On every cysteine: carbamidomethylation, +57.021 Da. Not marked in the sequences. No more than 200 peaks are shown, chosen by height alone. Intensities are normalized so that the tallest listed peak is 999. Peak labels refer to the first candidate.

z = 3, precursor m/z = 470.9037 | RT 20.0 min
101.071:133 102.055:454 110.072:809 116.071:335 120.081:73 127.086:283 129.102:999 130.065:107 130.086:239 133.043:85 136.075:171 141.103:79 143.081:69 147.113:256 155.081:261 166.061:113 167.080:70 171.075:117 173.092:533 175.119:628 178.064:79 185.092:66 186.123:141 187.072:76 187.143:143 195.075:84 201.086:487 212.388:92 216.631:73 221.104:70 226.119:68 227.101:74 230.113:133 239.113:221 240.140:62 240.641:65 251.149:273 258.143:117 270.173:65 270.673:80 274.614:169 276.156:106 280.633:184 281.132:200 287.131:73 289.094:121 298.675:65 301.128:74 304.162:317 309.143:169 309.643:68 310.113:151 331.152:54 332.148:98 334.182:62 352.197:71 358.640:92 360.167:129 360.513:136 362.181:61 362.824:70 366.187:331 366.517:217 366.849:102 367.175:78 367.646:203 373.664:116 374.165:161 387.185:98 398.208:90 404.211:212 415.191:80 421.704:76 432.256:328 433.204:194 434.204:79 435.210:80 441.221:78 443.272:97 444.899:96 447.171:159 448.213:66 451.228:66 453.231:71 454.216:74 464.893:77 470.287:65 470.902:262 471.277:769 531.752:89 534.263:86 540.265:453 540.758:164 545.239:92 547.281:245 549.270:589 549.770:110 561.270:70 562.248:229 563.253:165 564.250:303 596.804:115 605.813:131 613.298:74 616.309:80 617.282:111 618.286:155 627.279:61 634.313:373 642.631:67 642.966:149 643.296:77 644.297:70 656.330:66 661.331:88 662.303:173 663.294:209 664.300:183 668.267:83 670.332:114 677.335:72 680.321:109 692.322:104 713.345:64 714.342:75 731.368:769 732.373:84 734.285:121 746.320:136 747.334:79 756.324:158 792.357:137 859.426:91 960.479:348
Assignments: y1 175.119; y2 304.162; y3 432.256; y3^2+ 216.631; y4 547.281; y5 634.313; y6 731.368; y6^2+ 366.187; y7 859.426; y8 960.479; y9^2+ 549.270; y9^3+ 366.517; y10^2+ 605.813; y10^3+ 404.211; y11^2+ 670.332; b2 201.086; b4 451.228; b4^2+ 226.119; y2-NH3 287.131; y5-H2O 616.309; y5-NH3 617.282; y6-NH3 714.342; y7-NH3^2+ 421.704; y9-H2O^2+ 540.265; y9-NH3^2+ 540.758; y10-H2O^2+ 596.804; y11-H2O^2+ 661.331; b5-H2O 534.263; a2 173.092; p^3+ 470.902; internal PS-H2O 167.080; internal PS 185.092; internal HT-H2O 221.104; internal TQ 230.113; internal HT 239.113; internal IH 251.149; internal KE 258.143; internal IHT 352.197; internal HTQ 367.175; imm Q 101.071; imm E 102.055; imm H 110.072; y9^3+ iso1 366.849; y9^2+ iso1 549.770; y6 iso1 732.373
Best hit: AEIHTQPSDKER
Confidence: 0.99
Elemental formula: C58H95N19O22 | Theoretical neutral mass: 1409.6899 Da | Bond coverage: 11 of 11 | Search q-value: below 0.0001 | From protein: Uncharacterized protein (Q8BR82) | Location: 650-661 | Precursor neutral mass: 1409.689 Da

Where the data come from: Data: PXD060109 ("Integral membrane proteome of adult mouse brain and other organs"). Sample origin: Mus musculus. Sample conditions: genotype: wild type; material: bladder; extract: integral membrane fraction (carbonate-extracted); time: adult. Protein cleavage by trypsin.